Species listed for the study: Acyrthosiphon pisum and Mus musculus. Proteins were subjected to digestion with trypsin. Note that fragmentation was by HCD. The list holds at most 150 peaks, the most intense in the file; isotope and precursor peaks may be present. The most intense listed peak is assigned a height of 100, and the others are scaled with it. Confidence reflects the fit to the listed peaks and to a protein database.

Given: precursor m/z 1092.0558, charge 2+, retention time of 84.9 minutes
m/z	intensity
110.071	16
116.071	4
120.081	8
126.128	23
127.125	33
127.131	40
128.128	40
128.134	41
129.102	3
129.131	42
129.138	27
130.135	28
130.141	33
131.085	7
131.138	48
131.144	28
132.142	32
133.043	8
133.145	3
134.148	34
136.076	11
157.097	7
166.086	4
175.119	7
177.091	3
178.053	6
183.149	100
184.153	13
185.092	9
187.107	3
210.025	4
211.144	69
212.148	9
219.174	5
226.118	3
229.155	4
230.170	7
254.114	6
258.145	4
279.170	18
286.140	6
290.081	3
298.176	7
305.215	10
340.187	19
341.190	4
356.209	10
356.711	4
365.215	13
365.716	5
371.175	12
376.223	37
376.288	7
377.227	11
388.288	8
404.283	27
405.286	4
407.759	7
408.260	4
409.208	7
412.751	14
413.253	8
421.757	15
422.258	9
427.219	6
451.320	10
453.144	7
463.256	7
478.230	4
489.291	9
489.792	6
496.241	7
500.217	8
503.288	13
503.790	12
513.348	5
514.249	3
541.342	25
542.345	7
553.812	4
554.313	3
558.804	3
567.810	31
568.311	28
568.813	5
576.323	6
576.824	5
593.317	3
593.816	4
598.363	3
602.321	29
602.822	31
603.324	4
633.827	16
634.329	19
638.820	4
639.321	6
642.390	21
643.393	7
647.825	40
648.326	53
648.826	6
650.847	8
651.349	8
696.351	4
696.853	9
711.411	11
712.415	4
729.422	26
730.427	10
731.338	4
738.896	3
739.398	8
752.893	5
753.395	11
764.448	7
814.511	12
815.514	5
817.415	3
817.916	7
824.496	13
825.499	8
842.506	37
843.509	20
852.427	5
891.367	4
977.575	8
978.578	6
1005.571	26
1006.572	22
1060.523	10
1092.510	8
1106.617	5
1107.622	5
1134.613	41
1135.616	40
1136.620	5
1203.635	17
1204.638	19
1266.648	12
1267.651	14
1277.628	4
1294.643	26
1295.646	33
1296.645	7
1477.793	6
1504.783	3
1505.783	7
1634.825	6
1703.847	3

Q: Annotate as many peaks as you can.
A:
* 648.326 = b8++ 13C
* 131.138 = reporter ion
* 129.131 = reporter ion
* 1134.613 = b7
* 128.134 = reporter ion
* 127.131 = reporter ion
* 1135.616 = b7 13C
* 128.128 = reporter ion
* 647.825 = b8++
* 376.223 = y3
* 842.506 = b5
* 134.148 = reporter ion
* 130.141 = reporter ion
* 127.125 = reporter ion
* 1295.646 = b8 13C
* 132.142 = reporter ion
* 130.135 = reporter ion
* 131.144 = reporter ion
* 129.138 = reporter ion
* 404.283 = b1
* 729.422 = b4
* 1294.643 = b8
* 1005.571 = b6
* 541.342 = b2
* 126.128 = reporter ion
* 1006.572 = b6 13C
* 642.390 = b3
* 843.509 = b5 13C
* 340.187 = internal PIE
* 279.170 = y2
* 110.071 = Imm-H
* 1267.651 = a8 13C
* 824.496 = b5-H2O
* 1266.648 = a8
* 814.511 = a5
* 371.175 = internal C[Carbamidomethyl]PI
* 136.076 = Imm-Y
* 377.227 = y3 13C
* 711.411 = b4-H2O
* 305.215 = cleaved tag
* 730.427 = b4 13C
* 133.043 = Imm-C(cam)
* 977.575 = a6
* 825.499 = b5-H2O 13C
* 120.081 = Imm-F
* 500.217 = internal EC[Carbamidomethyl]PI
* 376.288 = a1
* 463.256 = y4
* 643.393 = b3 13C
* 453.144 = internal YEC[Carbamidomethyl]
* 542.345 = b2 13C
* 1296.645 = b8 13C2
* 298.176 = internal SPL
* 648.826 = b8++ 13C2
* 639.321 = b8-H2O++ 13C
* 978.578 = a6 13C
* 427.219 = internal PIES
* 815.514 = a5 13C
* 752.893 = b10++
* 1107.622 = a7 13C
* 1136.620 = b7 13C2
* 1106.617 = a7
* 513.348 = a2
* 638.820 = b8-H2O++
* 696.351 = b9++
* 405.286 = b1 13C
* 712.415 = b4-H2O 13C
* 166.086 = y1
* 341.190 = internal PIE 13C
* 514.249 = internal PIESS
* 817.415 = b11++
* 1504.783 = b10
* 133.145 = reporter ion

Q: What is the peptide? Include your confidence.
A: [TMTpro]-VHTSLYEC[Carbamidomethyl]PIESSPLF (0.99)